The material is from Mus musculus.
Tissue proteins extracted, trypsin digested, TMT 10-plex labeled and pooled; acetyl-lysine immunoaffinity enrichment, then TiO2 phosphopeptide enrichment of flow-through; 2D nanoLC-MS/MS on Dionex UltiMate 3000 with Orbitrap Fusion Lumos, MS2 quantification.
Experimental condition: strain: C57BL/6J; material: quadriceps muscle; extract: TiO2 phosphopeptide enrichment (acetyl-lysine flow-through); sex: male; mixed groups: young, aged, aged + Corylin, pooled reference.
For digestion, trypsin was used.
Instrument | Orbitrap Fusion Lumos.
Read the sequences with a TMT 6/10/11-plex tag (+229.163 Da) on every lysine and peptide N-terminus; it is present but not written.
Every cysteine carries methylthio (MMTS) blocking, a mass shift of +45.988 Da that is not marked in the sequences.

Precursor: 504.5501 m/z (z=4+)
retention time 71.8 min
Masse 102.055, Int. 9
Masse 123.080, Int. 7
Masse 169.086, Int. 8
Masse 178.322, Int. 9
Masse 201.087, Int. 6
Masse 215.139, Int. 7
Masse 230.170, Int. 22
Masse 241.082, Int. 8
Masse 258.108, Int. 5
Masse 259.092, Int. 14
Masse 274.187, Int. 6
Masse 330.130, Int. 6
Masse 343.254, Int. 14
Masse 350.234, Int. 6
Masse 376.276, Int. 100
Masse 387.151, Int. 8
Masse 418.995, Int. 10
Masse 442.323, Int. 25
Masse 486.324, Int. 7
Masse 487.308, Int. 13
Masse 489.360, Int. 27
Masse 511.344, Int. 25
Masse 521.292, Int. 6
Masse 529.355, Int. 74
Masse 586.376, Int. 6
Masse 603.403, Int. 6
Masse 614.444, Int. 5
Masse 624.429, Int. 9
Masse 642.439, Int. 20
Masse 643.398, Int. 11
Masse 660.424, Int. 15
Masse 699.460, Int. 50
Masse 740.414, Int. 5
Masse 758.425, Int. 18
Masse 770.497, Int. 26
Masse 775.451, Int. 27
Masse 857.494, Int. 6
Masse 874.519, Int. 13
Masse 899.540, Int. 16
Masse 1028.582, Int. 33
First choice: LVSIGAEEIVDGNLK, probability 0.99
Modifications: only the fixed ones
Chemical formula: C84[13C]8H157N19[15N]2O28
Calculated mass: 2014.1716 Da
Share of listed intensity explained: 88%
Protein: Alpha-actinin-3 (Actn3, O88990)
Residues: 120-134
Stretches of unproven order: none
Assigned peaks:
| m/z | ion |
|---|---|
| 376.276 | y1+ |
| 489.360 | y2+ |
| 603.403 | y3+ |
| 660.424 | y4+ |
| 775.451 | y5+ |
| 874.519 | y6+ |
| 343.254 | b1+ |
| 442.323 | b2+ |
| 529.355 | b3+ |
| 642.439 | b4+ |
| 699.460 | b5+ |
| 770.497 | b6+ |
| 899.540 | b7+ |
| 1028.582 | b8+ |
| 586.376 | y3-NH3+ |
| 643.398 | y4-NH3+ |
| 758.425 | y5-NH3+ |
| 857.494 | y6-NH3+ |
| 511.344 | b3-H2O+ |
| 624.429 | b4-H2O+ |
| 614.444 | a4+ |
| 201.087 | int AE |
| 241.082 | int EE-H2O |
| 258.108 | int GAE |
| 259.092 | int EE |
| 330.130 | int AEE |
| 387.151 | int GAEE |
| 102.055 | imm. E |
| 230.170 | whole tag |